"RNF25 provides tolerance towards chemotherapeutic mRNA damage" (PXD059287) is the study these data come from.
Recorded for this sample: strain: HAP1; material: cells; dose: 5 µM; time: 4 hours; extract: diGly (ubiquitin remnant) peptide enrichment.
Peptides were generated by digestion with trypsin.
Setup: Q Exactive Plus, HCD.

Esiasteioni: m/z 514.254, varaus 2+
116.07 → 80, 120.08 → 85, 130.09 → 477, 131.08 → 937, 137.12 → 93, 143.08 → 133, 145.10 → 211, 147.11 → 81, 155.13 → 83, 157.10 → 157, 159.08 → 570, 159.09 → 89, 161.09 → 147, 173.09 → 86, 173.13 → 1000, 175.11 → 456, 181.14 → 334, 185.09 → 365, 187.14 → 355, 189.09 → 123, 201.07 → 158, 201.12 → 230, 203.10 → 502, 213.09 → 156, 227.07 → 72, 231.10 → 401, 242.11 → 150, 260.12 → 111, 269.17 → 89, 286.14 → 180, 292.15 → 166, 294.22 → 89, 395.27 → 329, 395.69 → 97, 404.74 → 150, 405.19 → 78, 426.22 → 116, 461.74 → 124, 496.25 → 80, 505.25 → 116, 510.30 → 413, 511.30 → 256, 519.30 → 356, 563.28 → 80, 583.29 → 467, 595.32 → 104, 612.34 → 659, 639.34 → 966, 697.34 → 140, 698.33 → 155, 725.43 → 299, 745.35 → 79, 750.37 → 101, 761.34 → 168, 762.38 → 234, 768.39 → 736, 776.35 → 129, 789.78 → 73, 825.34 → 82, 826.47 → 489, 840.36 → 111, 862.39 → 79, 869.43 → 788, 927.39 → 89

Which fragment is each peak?
131.08 (a2); 159.08 (b2); 181.14 (y1); 242.11 (b3-H2O); 260.12 (b3); 294.22 (y2); 395.27 (y3); 426.22 (y7-H2O²⁺); 461.74 (y8-H2O²⁺); 505.25 (p-H2O²⁺); 510.30 (y4); 639.34 (y5); 750.37 (y6-H2O); 768.39 (y6); 869.43 (y7)

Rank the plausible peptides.
SATEEDTIR[Label:13C(6)]
Probability: 99%

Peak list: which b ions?
b2 and b3.